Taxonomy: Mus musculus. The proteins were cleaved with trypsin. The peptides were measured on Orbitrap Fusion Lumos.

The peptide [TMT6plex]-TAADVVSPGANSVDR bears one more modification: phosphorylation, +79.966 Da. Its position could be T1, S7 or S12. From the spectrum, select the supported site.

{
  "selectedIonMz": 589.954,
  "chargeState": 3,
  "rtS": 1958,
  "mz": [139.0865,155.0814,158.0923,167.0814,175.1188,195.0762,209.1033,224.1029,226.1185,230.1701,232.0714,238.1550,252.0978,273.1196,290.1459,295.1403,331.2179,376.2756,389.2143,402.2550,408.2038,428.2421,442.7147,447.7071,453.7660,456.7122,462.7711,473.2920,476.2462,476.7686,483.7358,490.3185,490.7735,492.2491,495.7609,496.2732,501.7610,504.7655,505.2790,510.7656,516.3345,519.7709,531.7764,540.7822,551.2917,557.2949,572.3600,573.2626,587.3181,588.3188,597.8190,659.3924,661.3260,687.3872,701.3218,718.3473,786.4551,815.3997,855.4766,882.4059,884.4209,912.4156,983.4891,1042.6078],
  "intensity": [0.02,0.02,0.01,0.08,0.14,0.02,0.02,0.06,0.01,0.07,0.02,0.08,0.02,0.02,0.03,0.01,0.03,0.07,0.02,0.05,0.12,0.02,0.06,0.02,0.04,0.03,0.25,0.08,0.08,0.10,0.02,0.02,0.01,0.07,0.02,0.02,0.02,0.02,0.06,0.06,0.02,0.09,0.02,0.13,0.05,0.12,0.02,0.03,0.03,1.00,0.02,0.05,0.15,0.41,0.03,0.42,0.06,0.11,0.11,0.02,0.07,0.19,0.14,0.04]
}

The site of modification is S7; the peptide is [TMT6plex]-TAADVVS[Phospho]PGANSVDR. The modification must be on S7, not on S12, to fit y8++ at 408.2038, y6 at 661.3260 and y7 at 718.3473. b3 at 473.2920, b4 at 588.3188 and b5 at 687.3872 can be explained by S7 but not by T1.

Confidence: 99%
Peak annotations: 155.0814 int. PG, 158.0923 y1-NH3, 175.1188 y1, 226.1185 int. PGA, 230.1701 intact tag, 273.1196 y2-NH3, 290.1459 y2, 331.2179 b1, 389.2143 y3, 402.2550 b2, 408.2038 y8++, 442.7147 y9-H3PO4++, 473.2920 b3, 476.2462 y4, 492.2491 y10-H3PO4++, 557.2949 precursor-H3PO4+++, 573.2626 y5-NH3, 588.3188 b4, 659.3924 a5, 661.3260 y6, 687.3872 b5, 701.3218 y7-NH3, 718.3473 y7, 786.4551 b6, 815.3997 y8, 855.4766 b7-H3PO4, 884.4209 y9-H3PO4, 983.4891 y10-H3PO4